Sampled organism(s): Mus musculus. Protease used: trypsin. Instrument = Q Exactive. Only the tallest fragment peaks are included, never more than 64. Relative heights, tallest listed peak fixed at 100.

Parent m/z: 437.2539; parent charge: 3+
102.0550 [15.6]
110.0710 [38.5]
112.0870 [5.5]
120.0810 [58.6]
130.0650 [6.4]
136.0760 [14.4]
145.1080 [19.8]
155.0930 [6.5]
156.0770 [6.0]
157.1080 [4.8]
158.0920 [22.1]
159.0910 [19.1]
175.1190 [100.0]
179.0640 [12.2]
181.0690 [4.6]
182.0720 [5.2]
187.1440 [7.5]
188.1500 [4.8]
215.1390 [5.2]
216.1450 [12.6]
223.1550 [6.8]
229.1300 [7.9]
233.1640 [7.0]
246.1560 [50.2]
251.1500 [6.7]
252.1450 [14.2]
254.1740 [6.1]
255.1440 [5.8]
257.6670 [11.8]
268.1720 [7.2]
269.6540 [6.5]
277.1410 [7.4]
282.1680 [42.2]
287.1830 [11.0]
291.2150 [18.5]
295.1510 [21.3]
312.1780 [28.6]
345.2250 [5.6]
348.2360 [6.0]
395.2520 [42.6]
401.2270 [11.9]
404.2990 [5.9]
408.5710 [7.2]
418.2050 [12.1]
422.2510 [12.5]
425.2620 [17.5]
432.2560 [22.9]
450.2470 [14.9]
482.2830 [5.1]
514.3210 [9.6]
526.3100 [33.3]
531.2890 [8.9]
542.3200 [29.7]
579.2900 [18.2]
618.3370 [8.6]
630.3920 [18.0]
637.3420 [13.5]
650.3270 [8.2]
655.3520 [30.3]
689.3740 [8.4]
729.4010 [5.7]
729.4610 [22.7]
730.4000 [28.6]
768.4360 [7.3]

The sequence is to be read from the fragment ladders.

The precursor, m/z 437.2539 with charge state 3+, has neutral mass 1308.740 Da.

y ladder (C-terminus first), start = water + proton (19.018):
y1 175.1190: +156.1012 = R
y2 312.1780: +137.0590 = H
y3 425.2620: +113.0840 = L/I
y4 526.3100: +101.0480 = T
y5 655.3520: +129.0420 = E
y6 768.4360: +113.0840 = L/I
MH+ minus the last y ion: 541.31 = a stretch that the mass alone does not identify

b ladder, read from the N-terminal end, beginning with a proton (1.007):
b1 282.1680: +281.1607 = H with the terminal +144.10
b2 395.2520: +113.0840 = L/I
b3 542.3200: +147.0680 = F

Peptide matched to the spectrum: [iTRAQ4plex]-HIFIETIHR, computed mass 1308.742 Da. The steps do not tell L from I, so the letters chosen there are not shown by the ladders.

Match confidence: 0.99
Identified fragments: 102.0550 -> imm E, 110.0710 -> imm H, 112.0870 -> imm R-NH3, 120.0810 -> imm F, 145.1080 -> intact tag, 157.1080 -> y1-H2O, 158.0920 -> y1-NH3, 175.1190 -> y1, 187.1440 -> int. TI-CO, 215.1390 -> int. TI, 223.1550 -> int. IH-CO, 251.1500 -> int. IH, 254.1740 -> a1, 255.1440 -> y4-NH3^2, 282.1680 -> b1, 295.1510 -> y2-NH3, 312.1780 -> y2, 395.2520 -> b2, 425.2620 -> y3, 514.3210 -> a3, 526.3100 -> y4, 542.3200 -> b3, 637.3420 -> y5-H2O, 655.3520 -> y5, 768.4360 -> y6